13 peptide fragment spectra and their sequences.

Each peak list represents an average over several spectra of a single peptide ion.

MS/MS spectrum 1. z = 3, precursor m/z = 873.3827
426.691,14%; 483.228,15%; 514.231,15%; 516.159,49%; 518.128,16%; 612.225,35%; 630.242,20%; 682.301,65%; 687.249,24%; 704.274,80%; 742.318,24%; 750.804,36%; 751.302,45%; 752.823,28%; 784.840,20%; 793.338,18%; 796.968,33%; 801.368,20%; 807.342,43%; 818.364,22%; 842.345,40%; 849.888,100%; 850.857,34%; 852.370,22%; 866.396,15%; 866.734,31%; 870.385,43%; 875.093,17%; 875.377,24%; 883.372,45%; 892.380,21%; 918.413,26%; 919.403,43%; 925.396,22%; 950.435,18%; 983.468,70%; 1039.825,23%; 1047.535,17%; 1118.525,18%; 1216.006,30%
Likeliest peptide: HESLSQSTIGDDDDLSTIGDDNNLG 90%
Peaks accounted for: b8-H2O++ 426.691, b9-H2O++ 483.228, y5-H2O 514.231, y6-NH3 630.242, b6 682.301, y7-NH3 687.249, y7 704.274, b14++ 750.804, b14++ isotope 751.302, b15++ 807.342, b16-NH3++ 842.345, b16++ 850.857, b8-H2O 852.370, b8 870.385, b17-H2O++ 892.380, y9 918.413, b9 983.468, y11 1118.525

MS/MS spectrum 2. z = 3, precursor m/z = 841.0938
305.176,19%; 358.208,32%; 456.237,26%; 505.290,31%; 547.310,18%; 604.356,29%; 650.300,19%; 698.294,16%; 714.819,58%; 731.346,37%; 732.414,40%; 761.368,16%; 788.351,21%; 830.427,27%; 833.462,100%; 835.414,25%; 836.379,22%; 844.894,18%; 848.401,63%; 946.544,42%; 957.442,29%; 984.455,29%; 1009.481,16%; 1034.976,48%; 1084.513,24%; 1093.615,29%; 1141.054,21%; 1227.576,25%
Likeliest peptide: KLDASTDPELDNEFLTQVSIASK 90%
Peaks accounted for: y3 305.176, y5 505.290, y10++ 547.310, y6 604.356, b12++ 650.300, PELDNE internal 698.294, b13++ 714.819, b7 731.346, y7 732.414, b14++ 788.351, y8 833.462, precursor-NH3+++ 835.414, b15-NH3++ 836.379, b15++ 844.894, y9 946.544, b9 957.442, y10 1093.615

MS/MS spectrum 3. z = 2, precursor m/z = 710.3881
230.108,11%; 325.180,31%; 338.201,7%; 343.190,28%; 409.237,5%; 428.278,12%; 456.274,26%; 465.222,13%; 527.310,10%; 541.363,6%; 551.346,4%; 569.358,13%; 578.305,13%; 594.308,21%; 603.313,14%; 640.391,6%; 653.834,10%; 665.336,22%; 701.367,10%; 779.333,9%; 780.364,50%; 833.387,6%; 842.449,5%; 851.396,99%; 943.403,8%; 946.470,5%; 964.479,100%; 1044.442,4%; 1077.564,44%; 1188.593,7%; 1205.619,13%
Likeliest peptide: ITQILADSLGSSSK 99%
Peaks accounted for: TQ internal 230.108, b3-H2O 325.180, b3 343.190, a4 428.278, b4 456.274, y5 465.222, a5 541.363, b5-H2O 551.346, b5 569.358, y6 578.305, y12-H2O++ 594.308, y12++ 603.313, b6 640.391, y13++ 653.834, y7 665.336, precursor-H2O++ 701.367, y8 780.364, y9-H2O 833.387, b8 842.449, y9 851.396, y10-H2O 946.470, y10 964.479, y11 1077.564, y12-NH3 1188.593, y12 1205.619

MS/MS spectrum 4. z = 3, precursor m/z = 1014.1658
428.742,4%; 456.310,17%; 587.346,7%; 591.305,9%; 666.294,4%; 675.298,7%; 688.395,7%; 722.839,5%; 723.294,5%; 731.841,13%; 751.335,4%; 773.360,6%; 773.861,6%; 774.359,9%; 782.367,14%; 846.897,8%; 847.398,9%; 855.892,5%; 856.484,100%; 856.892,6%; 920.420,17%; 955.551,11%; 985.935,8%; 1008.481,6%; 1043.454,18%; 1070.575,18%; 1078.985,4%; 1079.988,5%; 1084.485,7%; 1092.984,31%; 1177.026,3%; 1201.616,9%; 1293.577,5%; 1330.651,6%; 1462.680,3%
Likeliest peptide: KEFSVC[Carbamidomethyl]TGPANSAITFEMDVPATMPIVK 90%
Peaks accounted for: y8++ 428.742, y4 456.310, y5 587.346, b5 591.305, b13-H2O++ 666.294, b13++ 675.298, y6 688.395, b14-H2O++ 722.839, b14++ 731.841, b6 751.335, b15-H2O++ 773.360, b15-NH3++ 773.861, b15-NH3++ isotope 774.359, b15++ 782.367, b16-H2O++ 846.897, b16-H2O++ isotope 847.398, b16++ 855.892, y8 856.484, b17++ 920.420, y9 955.551, b18++ 985.935, precursor-NH3+++ 1008.481, b19++ 1043.454, y10 1070.575, b20-NH3++ 1084.485, b20++ 1092.984, b22++ 1177.026, y11 1201.616, y12 1330.651, b14 1462.680

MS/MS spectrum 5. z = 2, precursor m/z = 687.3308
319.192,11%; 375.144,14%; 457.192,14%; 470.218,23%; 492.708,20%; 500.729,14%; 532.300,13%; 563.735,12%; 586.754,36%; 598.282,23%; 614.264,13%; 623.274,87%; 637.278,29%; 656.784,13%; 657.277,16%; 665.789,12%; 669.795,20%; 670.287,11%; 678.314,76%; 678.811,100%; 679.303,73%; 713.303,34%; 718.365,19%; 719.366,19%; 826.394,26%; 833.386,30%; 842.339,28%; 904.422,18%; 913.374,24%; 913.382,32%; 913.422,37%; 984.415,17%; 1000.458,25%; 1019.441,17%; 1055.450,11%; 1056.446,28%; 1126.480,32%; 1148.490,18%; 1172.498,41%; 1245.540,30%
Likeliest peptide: KPEDADADAAAATK 99%
Peaks accounted for: y3 319.192, b9++ 457.192, b4 470.218, b10++ 492.708, y6 532.300, b13++ 614.264, y13++ 623.274, precursor-H2O++ 678.314, precursor-NH3++ 678.811, precursor-NH3++ isotope 679.303, y8 718.365, y9 833.386, b8 842.339, y10 904.422, b9 913.382, b10 984.415, y11 1019.441, b11 1055.450, b12 1126.480, y12 1148.490, y13 1245.540

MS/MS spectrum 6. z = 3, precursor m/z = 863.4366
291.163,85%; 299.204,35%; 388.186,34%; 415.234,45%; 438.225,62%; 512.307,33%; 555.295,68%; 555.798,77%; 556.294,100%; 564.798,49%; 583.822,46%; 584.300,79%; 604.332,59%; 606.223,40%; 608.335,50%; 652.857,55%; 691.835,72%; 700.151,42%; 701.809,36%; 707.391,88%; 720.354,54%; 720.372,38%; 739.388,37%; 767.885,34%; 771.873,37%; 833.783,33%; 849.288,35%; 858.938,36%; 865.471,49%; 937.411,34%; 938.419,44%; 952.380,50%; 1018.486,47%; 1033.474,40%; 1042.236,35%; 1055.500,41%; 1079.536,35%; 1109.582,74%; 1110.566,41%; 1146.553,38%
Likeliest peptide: IVYVEDMSVGLESGPASFVGLFSGK 90%
Peaks accounted for: y3 291.163, y4 438.225, y11++ 555.295, y11++ isotope 555.798, y11++ 2nd isotope 556.294, y12++ 583.822, b5 604.332, y6 608.335, y14++ 691.835, y7 707.391, y15-H2O++ 739.388, y16-H2O++ 767.885, b8 937.411, b9-H2O 1018.486, y11 1109.582

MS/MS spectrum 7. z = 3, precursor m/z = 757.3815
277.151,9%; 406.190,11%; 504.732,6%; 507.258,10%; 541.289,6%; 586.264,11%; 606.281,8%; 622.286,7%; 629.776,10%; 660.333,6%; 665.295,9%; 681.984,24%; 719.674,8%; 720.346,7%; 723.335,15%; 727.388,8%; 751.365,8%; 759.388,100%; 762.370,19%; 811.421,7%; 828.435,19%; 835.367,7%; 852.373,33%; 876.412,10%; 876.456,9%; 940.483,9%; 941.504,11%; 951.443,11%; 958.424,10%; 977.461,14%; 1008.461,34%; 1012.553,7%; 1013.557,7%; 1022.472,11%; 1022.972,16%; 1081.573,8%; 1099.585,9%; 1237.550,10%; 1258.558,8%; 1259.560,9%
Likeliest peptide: ILKDEQTLASYGVETDHTIH 99%
Peaks accounted for: y9++ 504.732, y4 507.258, b10-H2O++ 541.289, y10++ 586.264, y5 622.286, y11++ 629.776, b12++ 660.333, y12++ 665.295, y18+++ 681.984, y19+++ 719.674, y6 723.335, b6 727.388, precursor-H2O+++ 751.365, b7 828.435, y7 852.373, y8 951.443, y17++ 958.424, y9 1008.461, b9 1012.553, b9 isotope 1013.557, y18++ 1022.472, y18++ isotope 1022.972, b10-H2O 1081.573, b10 1099.585, y11 1258.558, y11 isotope 1259.560

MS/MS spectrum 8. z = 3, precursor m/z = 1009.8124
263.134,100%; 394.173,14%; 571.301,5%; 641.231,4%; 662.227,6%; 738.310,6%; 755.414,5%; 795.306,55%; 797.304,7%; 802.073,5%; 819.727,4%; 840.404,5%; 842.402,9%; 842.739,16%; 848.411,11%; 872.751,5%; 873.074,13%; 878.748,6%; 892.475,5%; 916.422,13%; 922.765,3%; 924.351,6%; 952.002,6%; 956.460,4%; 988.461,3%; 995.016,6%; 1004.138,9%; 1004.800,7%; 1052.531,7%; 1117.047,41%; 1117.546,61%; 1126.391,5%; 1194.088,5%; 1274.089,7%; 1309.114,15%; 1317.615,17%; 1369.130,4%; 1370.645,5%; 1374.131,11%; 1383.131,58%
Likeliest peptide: ITVEGALAHPYLASLHDISDEPGC[Carbamidomethyl]SMPF 90%
Peaks accounted for: y2 263.134, y3 394.173, b6 571.301, y5 641.231, b8 755.414, y7 795.306, b9 892.475, y8 924.351, b19++ 995.016, precursor-NH3+++ 1004.138, b20++ 1052.531, b21++ 1117.047, b21++ isotope 1117.546, y10 1126.391, b23++ 1194.088, b24++ 1274.089, b25++ 1317.615, b26-H2O++ 1374.131, b26++ 1383.131

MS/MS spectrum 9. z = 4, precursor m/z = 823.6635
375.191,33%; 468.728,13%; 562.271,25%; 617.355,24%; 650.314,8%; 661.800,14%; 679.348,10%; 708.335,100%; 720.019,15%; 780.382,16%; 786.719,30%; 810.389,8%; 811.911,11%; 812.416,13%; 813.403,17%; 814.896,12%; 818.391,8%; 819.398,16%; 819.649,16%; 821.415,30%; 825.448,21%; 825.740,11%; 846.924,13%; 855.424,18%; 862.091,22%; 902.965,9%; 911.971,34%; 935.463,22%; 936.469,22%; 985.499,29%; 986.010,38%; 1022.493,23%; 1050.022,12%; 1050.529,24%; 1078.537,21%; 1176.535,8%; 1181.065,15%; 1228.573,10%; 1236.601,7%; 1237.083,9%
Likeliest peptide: KEFVLPEIDSDHIVSLFEGNSNLFWAER 90%
Peaks accounted for: y3 375.191, b5 617.355, y11++ 661.800, y5 708.335, b14++ 811.911, b14++ isotope 812.416, precursor-NH3++++ 819.398, precursor-NH3++++ isotope 819.649, y6 821.415, b7-H2O 825.448, b15-NH3++ 846.924, b15++ 855.424, b23+++ 862.091, b16-H2O++ 902.965, b16++ 911.971, y7 935.463, y7 isotope 936.469, b17++ 985.499, b17++ isotope 986.010, y8 1022.493, b18++ 1050.022, b18++ isotope 1050.529, b19++ 1078.537, y10-NH3 1176.535

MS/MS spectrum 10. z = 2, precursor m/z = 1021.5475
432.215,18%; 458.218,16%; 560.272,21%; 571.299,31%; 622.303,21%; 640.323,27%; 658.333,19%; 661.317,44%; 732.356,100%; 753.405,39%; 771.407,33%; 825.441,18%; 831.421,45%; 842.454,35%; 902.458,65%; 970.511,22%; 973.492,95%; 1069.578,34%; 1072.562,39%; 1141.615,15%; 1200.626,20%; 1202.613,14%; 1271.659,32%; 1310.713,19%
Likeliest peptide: IEGASLSIAQVAAVATGAGEAR 99%
Peaks accounted for: y4 432.215, b5 458.218, y6 560.272, b6 571.299, b7-H2O 640.323, b7 658.333, y7 661.317, y8 732.356, b8-H2O 753.405, b8 771.407, y9 831.421, b9 842.454, y10 902.458, b10 970.511, y11 973.492, b11 1069.578, y12 1072.562, y13 1200.626, y14 1271.659, b14 1310.713

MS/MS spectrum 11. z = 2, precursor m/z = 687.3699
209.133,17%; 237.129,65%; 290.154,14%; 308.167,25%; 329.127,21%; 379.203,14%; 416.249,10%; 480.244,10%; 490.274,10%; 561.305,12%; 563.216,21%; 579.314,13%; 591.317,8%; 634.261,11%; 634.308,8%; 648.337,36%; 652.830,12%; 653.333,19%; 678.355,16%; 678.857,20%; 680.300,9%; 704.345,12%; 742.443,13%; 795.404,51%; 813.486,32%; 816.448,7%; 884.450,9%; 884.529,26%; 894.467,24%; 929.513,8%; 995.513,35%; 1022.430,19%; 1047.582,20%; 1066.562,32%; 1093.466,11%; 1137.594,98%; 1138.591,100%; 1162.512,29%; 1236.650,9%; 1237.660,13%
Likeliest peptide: HVAATVFGTPAFR 99%
Peaks accounted for: a2 209.133, b2 237.129, b3-H2O 290.154, b3 308.167, b4 379.203, b5 480.244, y4 490.274, b6-H2O 561.305, b6 579.314, y5 591.317, y6 648.337, precursor-H2O++ 678.355, precursor-NH3++ 678.857, y7 795.404, b9 884.450, y8 894.467, y9 995.513, y10 1066.562, y11 1137.594, y11 isotope 1138.591, y12 1236.650, y12 isotope 1237.660

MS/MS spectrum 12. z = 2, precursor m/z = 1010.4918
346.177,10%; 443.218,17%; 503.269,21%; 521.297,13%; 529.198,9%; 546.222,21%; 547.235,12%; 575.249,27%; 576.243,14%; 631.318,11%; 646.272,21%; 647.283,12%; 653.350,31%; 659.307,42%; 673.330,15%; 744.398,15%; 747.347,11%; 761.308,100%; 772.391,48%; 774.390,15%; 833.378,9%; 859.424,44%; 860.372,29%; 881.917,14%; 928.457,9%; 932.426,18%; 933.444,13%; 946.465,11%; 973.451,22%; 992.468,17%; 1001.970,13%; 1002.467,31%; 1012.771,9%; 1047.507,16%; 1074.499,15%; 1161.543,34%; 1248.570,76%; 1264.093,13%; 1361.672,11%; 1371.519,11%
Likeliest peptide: GVTC[Carbamidomethyl]QLISSTLVDANN[Deamidated]GNR 85%; alternatively GVTC[Carbamidomethyl]QLISSTLVDAN[Deamidated]NGNR 10%
Peaks accounted for (best match): y3 346.177, b5-NH3 529.198, b5 546.222, b5 isotope 547.235, y5 575.249, y5 isotope 576.243, a6 631.318, y6 646.272, y6 isotope 647.283, b6 659.307, a7 744.398, y7 761.308, b7 772.391, b8 859.424, y8 860.372, y16++ 881.917, b9-H2O 928.457, y17++ 932.426, b9 946.465, y9 973.451, precursor-NH3++ 1001.970, precursor-NH3++ isotope 1002.467, b10 1047.507, y10 1074.499, y11 1161.543, y12 1248.570, y13 1361.672

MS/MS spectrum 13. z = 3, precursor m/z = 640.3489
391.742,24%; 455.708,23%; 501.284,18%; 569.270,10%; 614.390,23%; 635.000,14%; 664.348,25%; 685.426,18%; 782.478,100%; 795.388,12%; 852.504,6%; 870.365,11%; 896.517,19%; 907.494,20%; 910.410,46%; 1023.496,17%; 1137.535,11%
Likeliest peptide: HHILYMDLNPANILVR 99%
Peaks accounted for: y7++ 391.742, b7++ 455.708, b4 501.284, b9++ 569.270, y5 614.390, b5 664.348, y6 685.426, y7 782.478, b6 795.388, y8 896.517, b7 910.410, b8 1023.496, b9 1137.535

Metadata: Biological source: Zea mays. Which fragmentation method? CID.